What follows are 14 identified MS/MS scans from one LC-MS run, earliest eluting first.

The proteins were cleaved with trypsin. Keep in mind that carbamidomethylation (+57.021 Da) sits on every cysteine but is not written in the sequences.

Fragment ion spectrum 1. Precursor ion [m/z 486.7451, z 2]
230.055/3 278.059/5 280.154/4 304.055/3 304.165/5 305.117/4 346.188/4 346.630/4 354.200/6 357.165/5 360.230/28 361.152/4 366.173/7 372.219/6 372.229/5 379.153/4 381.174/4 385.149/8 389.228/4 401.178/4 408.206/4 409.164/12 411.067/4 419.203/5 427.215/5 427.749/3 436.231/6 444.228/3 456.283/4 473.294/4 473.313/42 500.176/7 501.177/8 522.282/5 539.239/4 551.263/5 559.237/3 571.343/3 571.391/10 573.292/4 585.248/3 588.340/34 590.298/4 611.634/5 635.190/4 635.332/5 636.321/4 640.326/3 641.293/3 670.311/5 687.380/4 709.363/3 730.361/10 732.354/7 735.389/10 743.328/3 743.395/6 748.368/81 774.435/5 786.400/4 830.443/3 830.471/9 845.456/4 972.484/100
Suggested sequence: [-17.0265]-QLCDIGKR
Conf.: confident
Lower-ranked matches: none
Fragment matches:
ion	m/z
y3 +GKR	360.23
y4 +I	473.31
y5 +D	588.34
y6 +C	748.37
b3 +[-17.0265]-QLC	385.15
b4 +D	500.18
y4-17	456.28
y6-18	730.36
y6-17^2+	366.17
precursor	972.48

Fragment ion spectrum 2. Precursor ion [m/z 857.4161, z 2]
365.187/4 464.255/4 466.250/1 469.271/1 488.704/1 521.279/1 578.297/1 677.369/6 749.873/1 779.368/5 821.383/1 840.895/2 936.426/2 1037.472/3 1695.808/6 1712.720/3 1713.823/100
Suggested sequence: GVHAVNVTDNQSSVMR
Conf.: fairly confident
Lower-ranked matches: none
Fragment matches:
ion	m/z
y7	821.38
y8 +D	936.43
y9 +T	1037.47
y14^2+	779.37
b4	365.19
b5 +V	464.26
b6 +N	578.30
b7 +V	677.37
precursor	1713.82

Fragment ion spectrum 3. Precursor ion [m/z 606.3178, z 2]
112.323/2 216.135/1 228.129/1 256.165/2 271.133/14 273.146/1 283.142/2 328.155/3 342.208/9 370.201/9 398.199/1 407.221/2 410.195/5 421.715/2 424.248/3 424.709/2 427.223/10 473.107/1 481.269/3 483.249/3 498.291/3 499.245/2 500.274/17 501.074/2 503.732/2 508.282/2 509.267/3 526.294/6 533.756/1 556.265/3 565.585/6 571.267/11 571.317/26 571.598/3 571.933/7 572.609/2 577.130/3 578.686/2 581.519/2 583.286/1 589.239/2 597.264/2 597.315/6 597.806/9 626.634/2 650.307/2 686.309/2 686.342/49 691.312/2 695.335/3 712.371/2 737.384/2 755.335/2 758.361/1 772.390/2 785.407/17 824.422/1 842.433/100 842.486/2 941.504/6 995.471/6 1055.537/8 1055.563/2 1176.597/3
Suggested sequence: GVNVGVDAPVER
Conf.: confident
Lower-ranked matches: none
Fragment matches:
ion	m/z
y4	500.27
y5 +A	571.32
y6 +D	686.34
y7 +V	785.41
y8 +G	842.43
y8^2+	421.72
y9 +V	941.50
y10 +N	1055.54
b3 +GVN	271.13
b4 +V	370.20
b5 +G	427.22
b6 +V	526.29
b8 +DA	712.37
y4-17	483.25
y8-18	824.42
b5-17	410.20
b6-18	508.28
b6-17	509.27
b8-17	695.34
a4	342.21
precursor-18^2+	597.32
precursor-17^2+	597.81
int VGV	256.17

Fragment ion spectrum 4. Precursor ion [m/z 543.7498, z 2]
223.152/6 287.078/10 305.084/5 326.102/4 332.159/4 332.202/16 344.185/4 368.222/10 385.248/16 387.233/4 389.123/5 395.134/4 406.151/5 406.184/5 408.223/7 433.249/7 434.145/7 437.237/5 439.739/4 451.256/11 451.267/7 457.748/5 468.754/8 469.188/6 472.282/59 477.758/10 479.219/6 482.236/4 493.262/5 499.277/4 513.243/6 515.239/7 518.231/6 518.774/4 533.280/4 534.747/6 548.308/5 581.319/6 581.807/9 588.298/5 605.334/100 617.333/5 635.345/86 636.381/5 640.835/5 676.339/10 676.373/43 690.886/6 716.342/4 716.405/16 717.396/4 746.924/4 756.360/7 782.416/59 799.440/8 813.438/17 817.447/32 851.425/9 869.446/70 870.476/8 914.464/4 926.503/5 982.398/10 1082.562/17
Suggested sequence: GCSFYSPIR
Conf.: confident
Lower-ranked matches: none
Fragment matches:
ion	m/z
y3 +PIR	385.25
y4 +S	472.28
y5 +Y	635.35
y6 +F	782.42
y7 +S	869.45
y8^2+ +C	515.24
b3 +GCS	305.08
y3-17	368.22
y5-18	617.33
y7-18	851.43
b3-18	287.08
b4-18	434.15
precursor-18^2+	534.75
int CSF	395.13

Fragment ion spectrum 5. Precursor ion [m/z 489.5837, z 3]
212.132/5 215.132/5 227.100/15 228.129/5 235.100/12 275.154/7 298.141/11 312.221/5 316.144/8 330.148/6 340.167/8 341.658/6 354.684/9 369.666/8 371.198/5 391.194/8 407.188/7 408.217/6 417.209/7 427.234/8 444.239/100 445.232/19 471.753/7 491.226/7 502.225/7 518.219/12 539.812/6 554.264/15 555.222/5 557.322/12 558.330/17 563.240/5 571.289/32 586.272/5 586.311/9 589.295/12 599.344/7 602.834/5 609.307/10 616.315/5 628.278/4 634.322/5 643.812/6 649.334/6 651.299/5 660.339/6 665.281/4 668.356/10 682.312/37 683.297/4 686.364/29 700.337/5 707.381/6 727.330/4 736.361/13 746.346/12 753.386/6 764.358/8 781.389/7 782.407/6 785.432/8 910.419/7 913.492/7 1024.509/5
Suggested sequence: FDKYQVELPEAK
Conf.: confident
Lower-ranked matches: none
Fragment matches:
ion	m/z
y4	444.24
y5 +L	557.32
y6 +E	686.36
y7 +V	785.43
y8 +Q	913.49
y10^2+ +KY	602.83
y11^2+ +D	660.34
b3 +FDK	391.19
b4 +Y	554.26
b5 +Q	682.31
b5^2+	341.66
b6 +V	781.39
b7 +E	910.42
y6-18	668.36
b5-17	665.28
b6-17	764.36
a6	753.39
int PE	227.10
int DKY	407.19

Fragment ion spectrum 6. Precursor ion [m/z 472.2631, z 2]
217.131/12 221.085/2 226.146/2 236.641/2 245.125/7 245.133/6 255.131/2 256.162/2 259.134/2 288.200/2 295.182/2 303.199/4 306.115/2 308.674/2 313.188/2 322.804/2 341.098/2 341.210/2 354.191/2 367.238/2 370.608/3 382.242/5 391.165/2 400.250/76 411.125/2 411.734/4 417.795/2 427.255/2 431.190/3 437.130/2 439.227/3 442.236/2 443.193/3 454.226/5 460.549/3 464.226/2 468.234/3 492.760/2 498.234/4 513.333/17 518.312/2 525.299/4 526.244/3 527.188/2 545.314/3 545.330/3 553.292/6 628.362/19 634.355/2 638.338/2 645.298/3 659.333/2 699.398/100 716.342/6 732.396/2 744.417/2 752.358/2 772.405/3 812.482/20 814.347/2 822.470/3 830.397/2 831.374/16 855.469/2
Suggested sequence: MIADIPGVK
Conf.: confident
Lower-ranked matches: none
Fragment matches:
ion	m/z
y3 +GVK	303.20
y4 +P	400.25
y5 +I	513.33
y6 +D	628.36
y7 +A	699.40
y8 +I	812.48
b2 +MI	245.13
b4 +AD	431.19
y4-18	382.24
a2	217.13

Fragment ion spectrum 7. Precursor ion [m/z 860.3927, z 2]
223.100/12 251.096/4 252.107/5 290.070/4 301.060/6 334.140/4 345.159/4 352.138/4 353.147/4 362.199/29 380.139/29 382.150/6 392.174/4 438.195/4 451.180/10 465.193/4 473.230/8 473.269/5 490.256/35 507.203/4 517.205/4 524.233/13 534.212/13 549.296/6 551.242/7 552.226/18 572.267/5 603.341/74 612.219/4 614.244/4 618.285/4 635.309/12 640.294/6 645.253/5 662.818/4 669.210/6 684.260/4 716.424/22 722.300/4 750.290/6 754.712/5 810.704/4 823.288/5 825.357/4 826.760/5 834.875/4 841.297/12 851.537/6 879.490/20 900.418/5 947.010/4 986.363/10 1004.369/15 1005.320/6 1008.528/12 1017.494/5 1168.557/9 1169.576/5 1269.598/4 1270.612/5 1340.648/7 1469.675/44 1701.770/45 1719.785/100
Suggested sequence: SYEATCEYILQNTK
Conf.: confident
Lower-ranked matches: none
Fragment matches:
ion	m/z
y3 +NTK	362.20
y4 +Q	490.26
y5 +L	603.34
y6 +I	716.42
y7 +Y	879.49
y8 +E	1008.53
y9 +C	1168.56
y10 +T	1269.60
y10^2+	635.31
y11 +A	1340.65
y12 +E	1469.68
b2 +SY	251.10
b3 +E	380.14
b4 +A	451.18
b5 +T	552.23
b7 +CE	841.30
b8 +Y	1004.37
y4-17	473.23
b5-18	534.21
b7-18	823.29
b8-18	986.36
a5	524.23
precursor	1719.79
int YEAT	465.19

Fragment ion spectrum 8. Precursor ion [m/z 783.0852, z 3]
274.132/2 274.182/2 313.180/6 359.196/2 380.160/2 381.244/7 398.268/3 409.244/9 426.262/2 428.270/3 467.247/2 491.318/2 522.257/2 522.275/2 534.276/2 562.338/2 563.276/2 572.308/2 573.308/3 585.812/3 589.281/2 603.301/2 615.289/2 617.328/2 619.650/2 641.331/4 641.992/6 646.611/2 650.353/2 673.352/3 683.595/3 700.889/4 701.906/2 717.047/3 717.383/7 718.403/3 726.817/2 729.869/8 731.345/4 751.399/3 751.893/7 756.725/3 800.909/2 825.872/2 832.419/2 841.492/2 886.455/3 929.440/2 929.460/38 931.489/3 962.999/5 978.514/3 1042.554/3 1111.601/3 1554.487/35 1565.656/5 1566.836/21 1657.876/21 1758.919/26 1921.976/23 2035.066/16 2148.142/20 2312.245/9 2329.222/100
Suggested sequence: QALIYTGVTTEKLPDGKEEVR
Conf.: confident
Lower-ranked matches: none
Fragment matches:
ion	m/z
y2 +VR	274.18
y6	717.38
y6^2+	359.20
y7 +D	832.42
y8 +P	929.46
y9 +L	1042.55
y11^2+ +EK	650.35
y13^2+ +TT	751.40
y15 +GV	1657.88
y16 +T	1758.92
y17 +Y	1921.98
y18 +I	2035.07
y19 +L	2148.14
y11-18^2+	641.33
b4-17	409.24
b5-17	572.31
b6-17	673.35
b13-18^2+	700.89

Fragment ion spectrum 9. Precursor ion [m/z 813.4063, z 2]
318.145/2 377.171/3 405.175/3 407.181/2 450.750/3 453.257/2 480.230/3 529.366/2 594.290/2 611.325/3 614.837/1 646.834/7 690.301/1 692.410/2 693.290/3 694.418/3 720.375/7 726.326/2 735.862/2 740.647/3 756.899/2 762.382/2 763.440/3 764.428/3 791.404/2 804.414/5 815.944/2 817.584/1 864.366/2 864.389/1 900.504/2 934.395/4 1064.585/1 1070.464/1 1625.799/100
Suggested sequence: DAFATGYHAYLLQR
Conf.: fairly confident
Lower-ranked matches: none
Fragment matches:
ion	m/z
y5	692.41
y6 +A	763.44
y7 +H	900.50
y7^2+	450.75
y10^2+ +TGY	611.33
y11^2+ +A	646.83
y12^2+ +F	720.38
b4	405.18
b9	934.40
precursor-18^2+	804.41
precursor	1625.80

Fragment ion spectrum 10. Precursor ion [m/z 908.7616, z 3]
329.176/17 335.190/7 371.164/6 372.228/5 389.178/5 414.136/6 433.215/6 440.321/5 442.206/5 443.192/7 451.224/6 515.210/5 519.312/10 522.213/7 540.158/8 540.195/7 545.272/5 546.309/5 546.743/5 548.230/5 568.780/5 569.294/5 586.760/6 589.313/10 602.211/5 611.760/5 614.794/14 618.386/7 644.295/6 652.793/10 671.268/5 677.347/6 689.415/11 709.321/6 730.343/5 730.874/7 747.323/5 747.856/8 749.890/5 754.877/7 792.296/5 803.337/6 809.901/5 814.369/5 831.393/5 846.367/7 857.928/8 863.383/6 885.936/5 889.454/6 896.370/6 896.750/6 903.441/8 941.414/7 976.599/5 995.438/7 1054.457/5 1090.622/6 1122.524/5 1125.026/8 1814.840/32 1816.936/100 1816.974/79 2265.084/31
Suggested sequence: VTQMPTADGSTTNSENGGSSLAVLASTK
Conf.: fairly confident
Lower-ranked matches: none
Fragment matches:
ion	m/z
y3 +STK	335.19
y5 +LA	519.31
y6 +V	618.39
y7 +A	689.42
y12	1090.62
y24	2265.08
b3 +VTQ	329.18
y17-17^2+	809.90
y19-18^2+	903.44
b4-18	442.21
b4-17	443.19

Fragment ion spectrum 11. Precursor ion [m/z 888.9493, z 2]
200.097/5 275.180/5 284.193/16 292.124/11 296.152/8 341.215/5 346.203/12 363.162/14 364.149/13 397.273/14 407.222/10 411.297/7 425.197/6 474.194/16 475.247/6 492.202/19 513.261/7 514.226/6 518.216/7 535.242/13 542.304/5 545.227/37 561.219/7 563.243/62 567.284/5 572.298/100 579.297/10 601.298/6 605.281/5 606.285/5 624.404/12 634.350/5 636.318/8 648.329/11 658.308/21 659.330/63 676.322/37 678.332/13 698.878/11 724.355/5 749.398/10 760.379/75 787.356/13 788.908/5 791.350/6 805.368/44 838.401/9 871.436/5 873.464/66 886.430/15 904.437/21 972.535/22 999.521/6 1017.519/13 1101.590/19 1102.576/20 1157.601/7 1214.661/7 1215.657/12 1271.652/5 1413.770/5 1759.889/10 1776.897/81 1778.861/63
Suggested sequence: EAYQALEVLTSPEAQK
Conf.: confident
Lower-ranked matches: none
Fragment matches:
ion	m/z
y3 +AQK	346.20
y4 +E	475.25
y5 +P	572.30
y6 +S	659.33
y7 +T	760.38
y8 +L	873.46
y9 +V	972.54
y10 +E	1101.59
y11 +L	1214.66
y13 +QA	1413.77
y14^2+ +Y	788.91
b3 +EAY	364.15
b4 +Q	492.20
b5 +A	563.24
b6 +L	676.32
b7 +E	805.37
b8 +V	904.44
b9 +L	1017.52
y12-18^2+	634.35
y13-17^2+	698.88
b4-18	474.19
b5-18	545.23
b6-18	658.31
b7-18	787.36
b8-18	886.43
b9-18	999.52
a6	648.33
precursor	1776.90
int AYQ	363.16

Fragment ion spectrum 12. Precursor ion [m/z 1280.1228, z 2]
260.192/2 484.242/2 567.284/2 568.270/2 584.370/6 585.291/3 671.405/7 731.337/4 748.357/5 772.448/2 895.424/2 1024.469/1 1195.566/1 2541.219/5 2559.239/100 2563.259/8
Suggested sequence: VAAQNTYFENSGAFTGETSPQVLK
Conf.: fairly confident
Lower-ranked matches: none
Fragment matches:
ion	m/z
y2 +LK	260.19
y5 +PQV	584.37
y6 +S	671.41
y7 +T	772.45
b5	484.24
b6 +T	585.29
b7 +Y	748.36
b8 +F	895.42
b9 +E	1024.47
b6-18	567.28
b6-17	568.27
b7-17	731.34

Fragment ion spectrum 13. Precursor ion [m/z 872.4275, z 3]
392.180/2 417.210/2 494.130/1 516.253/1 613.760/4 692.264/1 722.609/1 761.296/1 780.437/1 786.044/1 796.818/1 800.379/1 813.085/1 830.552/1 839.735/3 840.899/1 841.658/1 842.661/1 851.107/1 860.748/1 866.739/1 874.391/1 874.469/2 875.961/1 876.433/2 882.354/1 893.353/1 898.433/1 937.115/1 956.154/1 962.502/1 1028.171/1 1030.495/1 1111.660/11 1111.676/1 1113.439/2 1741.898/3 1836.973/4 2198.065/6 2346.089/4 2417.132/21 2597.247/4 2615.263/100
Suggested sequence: VVAM[+15.9949]CDSNGYIYDPEGIKLDIVK
Conf.: fairly confident
Lower-ranked matches: none
Fragment matches:
ion	m/z
y10	1111.68
y16	1836.97
y17^2+ +S	962.50
y20 +M[+15.9949]CD	2346.09
y21 +A	2417.13
b4	417.21
b6 +CD	692.26
b8 +SN	893.35
b10 +GY	1113.44
b7-18	761.30
precursor-17^3+	866.74
precursor	2615.26
int IYD	392.18

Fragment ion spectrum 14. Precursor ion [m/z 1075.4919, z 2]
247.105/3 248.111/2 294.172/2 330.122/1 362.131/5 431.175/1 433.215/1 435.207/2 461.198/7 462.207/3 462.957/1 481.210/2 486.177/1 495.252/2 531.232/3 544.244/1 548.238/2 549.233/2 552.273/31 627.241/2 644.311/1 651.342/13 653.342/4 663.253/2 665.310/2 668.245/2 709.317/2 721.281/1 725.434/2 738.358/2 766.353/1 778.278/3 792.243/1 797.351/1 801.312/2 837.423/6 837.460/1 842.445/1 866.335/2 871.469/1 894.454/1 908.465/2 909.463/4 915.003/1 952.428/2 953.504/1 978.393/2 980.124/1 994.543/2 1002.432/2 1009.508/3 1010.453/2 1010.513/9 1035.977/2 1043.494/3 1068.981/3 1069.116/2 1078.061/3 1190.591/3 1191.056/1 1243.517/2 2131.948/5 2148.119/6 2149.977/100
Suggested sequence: M[+15.9949]VDVSDDSLYTAWVGSNFK
Conf.: confident
Lower-ranked matches: none
Fragment matches:
ion	m/z
y4	495.25
y5 +G	552.27
y6 +V	651.34
y7 +W	837.42
y8 +A	908.47
y9 +T	1009.51
y17^2+	952.43
b2 +M[+15.9949]V	247.11
b3 +D	362.13
b4 +V	461.20
b5 +S	548.24
b6 +D	663.25
b7 +D	778.28
b9 +SL	978.39
int DDSL	431.18